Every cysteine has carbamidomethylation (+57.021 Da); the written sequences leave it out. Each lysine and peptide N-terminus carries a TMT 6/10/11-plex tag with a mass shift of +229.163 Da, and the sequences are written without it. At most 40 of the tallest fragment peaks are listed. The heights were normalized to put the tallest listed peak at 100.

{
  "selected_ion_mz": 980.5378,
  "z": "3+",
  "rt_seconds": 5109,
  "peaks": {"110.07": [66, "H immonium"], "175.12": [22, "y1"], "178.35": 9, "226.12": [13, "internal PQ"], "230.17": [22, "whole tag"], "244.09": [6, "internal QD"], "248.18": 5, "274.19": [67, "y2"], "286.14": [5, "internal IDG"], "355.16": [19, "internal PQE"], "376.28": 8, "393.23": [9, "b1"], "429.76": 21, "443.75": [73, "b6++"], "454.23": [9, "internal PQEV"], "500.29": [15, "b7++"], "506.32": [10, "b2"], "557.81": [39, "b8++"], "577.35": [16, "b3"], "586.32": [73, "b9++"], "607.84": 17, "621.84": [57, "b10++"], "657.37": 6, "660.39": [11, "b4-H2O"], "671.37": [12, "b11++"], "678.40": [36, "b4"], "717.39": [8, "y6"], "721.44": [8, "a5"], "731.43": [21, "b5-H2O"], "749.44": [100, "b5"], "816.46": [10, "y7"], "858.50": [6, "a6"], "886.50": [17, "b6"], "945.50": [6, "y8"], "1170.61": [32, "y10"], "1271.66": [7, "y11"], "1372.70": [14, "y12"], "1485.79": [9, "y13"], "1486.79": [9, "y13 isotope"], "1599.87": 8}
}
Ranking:
#1 YLATAHIDGAVIITTPQEVSLQDVR	very high
Modifications: only the fixed ones
Chemical formula: C128[13C]4H216N33[15N]O41
Calculated monoisotopic mass: 2938.5967 Da
Precursor error: -1.7 ppm
Share of listed intensity explained: 92%
Protein match: Cytosolic Fe-S cluster assembly factor NUBP1 (NUBP1, P53384)
Species: Homo sapiens
Observed mass: 2938.592 Da

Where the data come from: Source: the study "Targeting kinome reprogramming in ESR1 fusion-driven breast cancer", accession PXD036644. The study covers Homo sapiens and Mus musculus. Conditions of this sample: material: patient-derived xenograft tumor; clinical group: ER-positive breast cancer; fraction: 05. Peptides were generated by digestion with trypsin. Setup: LTQ Orbitrap, HCD.